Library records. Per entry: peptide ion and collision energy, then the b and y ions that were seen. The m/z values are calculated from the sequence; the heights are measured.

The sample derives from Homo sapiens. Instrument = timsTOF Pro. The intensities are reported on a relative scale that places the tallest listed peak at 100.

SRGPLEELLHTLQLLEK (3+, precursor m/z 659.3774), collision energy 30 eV
995.5520 ... 16.8 b9
981.5728 ... 39.2 y8
915.5096 ... 44.8 b16++
844.5139 ... 82.4 y7
794.4463 ... 100.0 b14++
769.3839 ... 24.8 b7
737.9042 ... 87.2 b13++
640.3413 ... 66.4 b6
566.8091 ... 63.2 b10++

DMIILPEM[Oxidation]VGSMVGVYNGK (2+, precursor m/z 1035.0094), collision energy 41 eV
1489.7100 ... 22.6 b14
1483.6920 ... 40.1 y14
1257.5966 ... 28.2 y12
1202.5796 ... 10.7 b11
1115.5475 ... 37.3 b10
1110.5612 ... 5.1 y11
1011.4928 ... 39.0 y10
959.4576 ... 22.0 b8
867.4393 ... 32.8 y8
812.4222 ... 32.8 b7
736.3988 ... 6.2 y7
683.3796 ... 6.2 b6
586.3269 ... 57.6 b5
481.2405 ... 49.7 y4
473.2428 ... 70.6 b4
360.1588 ... 100.0 b3
318.1772 ... 55.9 y3
247.0747 ... 63.3 b2

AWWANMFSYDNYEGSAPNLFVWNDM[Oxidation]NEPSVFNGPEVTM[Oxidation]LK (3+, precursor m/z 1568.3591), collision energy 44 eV
1441.1804 ... 47.4 y25++
1434.7297 ... 20.2 y13
1405.6619 ... 42.1 y24++
1170.0377 ... 57.9 y20++
1157.4873 ... 21.9 b9
1151.5765 ... 22.8 y10
1120.5035 ... 100.0 y19++
1004.5081 ... 35.1 y9
994.4240 ... 98.2 b8
907.3920 ... 90.3 b7
890.4652 ... 46.5 y8
839.4113 ... 100.0 y15++
833.4437 ... 45.6 y7
760.3235 ... 89.5 b6
736.3909 ... 41.2 y6
717.8685 ... 98.2 y13++
629.2831 ... 64.0 b5
607.3484 ... 42.1 y5
515.2401 ... 43.0 b4
508.2799 ... 42.1 y4
407.2323 ... 41.2 y3

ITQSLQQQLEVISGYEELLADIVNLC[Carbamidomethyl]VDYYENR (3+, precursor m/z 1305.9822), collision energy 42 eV
1444.6526 ... 57.3 y11
1381.7686 ... 48.7 b12
1345.5841 ... 14.0 y10
1324.6311 ... 30.0 y22++
1268.6844 ... 13.3 b11
1169.6161 ... 39.3 b10
1118.4572 ... 40.7 y8
1040.5735 ... 58.0 b9
958.4265 ... 44.0 y7
927.4894 ... 91.4 b8
859.3581 ... 100.0 y6
799.4308 ... 18.0 b7
744.3311 ... 59.3 y5
581.2678 ... 56.0 y4
543.3137 ... 70.7 b5
430.2296 ... 75.3 b4
418.2045 ... 75.3 y3
289.1619 ... 76.7 y2

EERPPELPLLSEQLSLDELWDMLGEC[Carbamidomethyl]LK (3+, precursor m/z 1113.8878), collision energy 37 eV
1188.1101 ... 76.1 b20++
1151.5223 ... 73.4 y9
1061.5626 ... 39.8 b9
1038.5284 ... 91.2 b18++
965.4431 ... 29.2 y8
916.4937 ... 76.1 b16++
911.4417 ... 100.0 y15++
859.9516 ... 94.7 b15++
851.4258 ... 96.5 b7
850.4161 ... 43.4 y7
816.4356 ... 77.9 b14++
719.3756 ... 82.3 y6
606.2916 ... 76.1 y5
549.2701 ... 20.3 y4
420.2275 ... 70.8 y3
260.1969 ... 89.4 y2

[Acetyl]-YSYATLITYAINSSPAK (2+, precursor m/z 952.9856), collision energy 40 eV
1503.7366 ... 6.9 b13
1416.7046 ... 69.5 b12
1189.5775 ... 45.0 b10
955.4771 ... 84.7 b8
950.4942 ... 54.2 y9
603.3097 ... 63.4 y6
315.2027 ... 100.0 y3

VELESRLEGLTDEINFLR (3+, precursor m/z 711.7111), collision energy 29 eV
1342.6849 ... 15.4 b12
1126.6102 ... 17.7 b10
1017.5287 ... 49.7 y17++
1013.5262 ... 69.1 b9
1007.5156 ... 57.7 y8
956.5048 ... 24.0 b8
953.0074 ... 45.7 y16++
923.4651 ... 17.1 b16++
906.4680 ... 45.7 y7
896.4654 ... 62.8 y15++
849.9308 ... 50.3 b15++
831.9441 ... 56.0 y14++
791.4410 ... 84.6 y6
736.3674 ... 48.0 b13++
671.8461 ... 84.0 b12++
662.3984 ... 25.1 y5
614.3326 ... 51.4 b11++
589.3142 ... 51.4 y10++
563.8088 ... 53.1 b10++
560.8035 ... 64.6 y9++
558.2770 ... 36.0 b5
549.3143 ... 100.0 y4
507.2667 ... 68.6 b9++
504.2614 ... 57.1 y8++
471.2449 ... 25.1 b4
453.7376 ... 68.0 y7++
435.2714 ... 51.4 y3
342.2024 ... 51.4 b3
331.7029 ... 81.2 y5++
229.1183 ... 76.0 b2

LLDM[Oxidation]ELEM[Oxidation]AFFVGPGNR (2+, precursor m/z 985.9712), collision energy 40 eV
1225.5480 ... 72.5 b10
1111.5353 ... 9.2 y10
1078.4795 ... 81.6 b9
1007.4424 ... 100.0 b8
964.4999 ... 65.3 y9
860.4070 ... 37.7 b7
746.3944 ... 74.5 y7
731.3644 ... 58.2 b6
618.2803 ... 44.9 b5
599.3260 ... 90.8 y6
500.2576 ... 25.5 y5

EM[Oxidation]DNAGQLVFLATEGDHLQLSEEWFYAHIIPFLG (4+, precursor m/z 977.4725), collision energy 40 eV
1208.0603 ... 33.3 b22++
1121.4932 ... 99.1 b10
1030.5720 ... 43.6 y9
974.4247 ... 17.1 b9
762.2723 ... 100.0 b7
577.1923 ... 64.9 b5
433.2445 ... 77.7 y4

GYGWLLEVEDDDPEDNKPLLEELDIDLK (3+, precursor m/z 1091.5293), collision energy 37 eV
1618.6908 ... 20.0 b14
1297.7250 ... 41.6 y11
1227.5922 ... 53.6 y21++
1178.0580 ... 67.2 y20++
1113.5366 ... 59.2 y19++
1093.4999 ... 75.2 b19++
1087.5881 ... 52.8 y9
988.4315 ... 100.0 b17++
974.5041 ... 74.4 y8
940.9962 ... 46.4 y16++
918.4720 ... 71.2 b8
819.4036 ... 64.8 b7
770.4351 ... 63.2 y13++
690.3610 ... 36.0 b6
603.3348 ... 24.0 y5
577.2769 ... 99.2 b5
488.3079 ... 64.0 y4
464.1928 ... 40.8 b4

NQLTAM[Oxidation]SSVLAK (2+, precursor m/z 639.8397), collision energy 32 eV
1036.5707 ... 59.1 y10
923.4866 ... 100.0 y9
822.4390 ... 18.6 y8
751.4019 ... 34.1 y7
675.3130 ... 24.4 b6
604.3665 ... 44.8 y6
517.3344 ... 42.3 y5
457.2405 ... 31.5 b4
430.3024 ... 33.0 y4
356.1928 ... 31.9 b3
331.2340 ... 31.2 y3
243.1088 ... 31.5 b2

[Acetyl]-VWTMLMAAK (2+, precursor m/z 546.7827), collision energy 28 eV
946.4525 ... 42.3 b8
673.3378 ... 72.0 b5
664.3521 ... 58.3 y6
560.2537 ... 15.5 b4
533.3116 ... 100.0 y5
420.2275 ... 53.6 y4

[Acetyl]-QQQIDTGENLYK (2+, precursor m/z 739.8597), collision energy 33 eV
1332.6067 ... 49.6 b11
1169.5433 ... 39.4 b10
1056.4592 ... 66.9 b9
942.4163 ... 100.0 b8
824.4149 ... 57.5 y7
723.3672 ... 8.7 y6
537.3031 ... 77.1 y4
423.2602 ... 65.3 y3
310.1761 ... 81.9 y2